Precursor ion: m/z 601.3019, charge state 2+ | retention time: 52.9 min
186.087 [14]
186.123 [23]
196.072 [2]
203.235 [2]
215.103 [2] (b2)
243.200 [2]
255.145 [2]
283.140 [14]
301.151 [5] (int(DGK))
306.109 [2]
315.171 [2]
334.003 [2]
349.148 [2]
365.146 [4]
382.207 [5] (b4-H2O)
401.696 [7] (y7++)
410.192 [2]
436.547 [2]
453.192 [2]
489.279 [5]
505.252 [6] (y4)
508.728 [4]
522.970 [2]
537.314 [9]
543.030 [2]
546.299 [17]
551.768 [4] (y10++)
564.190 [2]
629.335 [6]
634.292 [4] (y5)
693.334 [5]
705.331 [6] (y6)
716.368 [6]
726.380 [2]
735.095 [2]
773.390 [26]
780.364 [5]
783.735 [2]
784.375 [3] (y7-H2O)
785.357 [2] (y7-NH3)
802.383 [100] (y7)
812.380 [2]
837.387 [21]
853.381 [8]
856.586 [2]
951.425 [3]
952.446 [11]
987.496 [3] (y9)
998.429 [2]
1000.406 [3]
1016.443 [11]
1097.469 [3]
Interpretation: VDGKPAEGSWR (99%)
Modifications: none
Elemental formula: C52H80N16O17
Calculated monoisotopic mass: 1200.5887 Da
Mass error: +0.4 ppm
Explained intensity: 38%
Bonds covered: 6 of 10
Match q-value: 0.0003
Source protein: Probable phosphoketolase (CT1524, Q8KCA0)
Taxon: Chlorobaculum tepidum
Precursor neutral mass: 1200.589 Da
Cleavage: one end was not made by the enzyme
Order not fixed by the main ion series: G3-K4, G8-R11

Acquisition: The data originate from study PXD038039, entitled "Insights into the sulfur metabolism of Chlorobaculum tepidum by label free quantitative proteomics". The sample was sourced from Chlorobaculum tepidum TLS. Sample details: material: whole cell lysate; time: 40 hours post incubation. Proteins were subjected to digestion with trypsin. Peptide fragmentation: HCD.